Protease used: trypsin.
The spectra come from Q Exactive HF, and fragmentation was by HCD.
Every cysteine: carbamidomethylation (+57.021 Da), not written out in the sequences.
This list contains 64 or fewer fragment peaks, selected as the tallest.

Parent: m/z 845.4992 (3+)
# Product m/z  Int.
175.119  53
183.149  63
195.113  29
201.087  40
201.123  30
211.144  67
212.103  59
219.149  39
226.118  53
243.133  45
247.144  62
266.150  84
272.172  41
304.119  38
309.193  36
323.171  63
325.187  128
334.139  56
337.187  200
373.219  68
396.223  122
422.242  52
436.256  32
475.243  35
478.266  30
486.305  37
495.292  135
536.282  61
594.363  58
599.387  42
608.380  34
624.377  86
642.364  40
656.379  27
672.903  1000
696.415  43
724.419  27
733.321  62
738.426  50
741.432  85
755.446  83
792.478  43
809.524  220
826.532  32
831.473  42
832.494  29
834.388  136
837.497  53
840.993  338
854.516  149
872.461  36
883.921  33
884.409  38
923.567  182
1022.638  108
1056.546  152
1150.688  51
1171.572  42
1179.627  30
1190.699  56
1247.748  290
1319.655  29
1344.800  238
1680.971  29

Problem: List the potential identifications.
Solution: VFLPNLAVPPAAPPQVNPLLLTPR (99%)

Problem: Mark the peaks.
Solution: 672.903 is y12^2+; 840.993 is y16^2+; 1247.748 is y11; 1344.800 is y12; 809.524 is y7; 337.187 is internal PPAA; 923.567 is y8; 854.516 is b8; 495.292 is internal PNLAV; 325.187 is internal LPN; 396.223 is internal PNLA; 1022.638 is y9; 624.377 is y11^2+; 266.150 is internal PPA; 755.446 is b7; 373.219 is y3; 211.144 is internal LP; 323.171 is internal PPQ; 183.149 is internal LP-CO; 247.144 is b2; 536.282 is internal PPQVN; 212.103 is internal PN; 1190.699 is b12; 226.118 is internal PQ; 175.119 is y1; 422.242 is internal PPQV; 1150.688 is y10; 599.387 is y5; 272.172 is y2; 219.149 is a2; 486.305 is y4; 1680.971 is y16; 195.113 is internal PP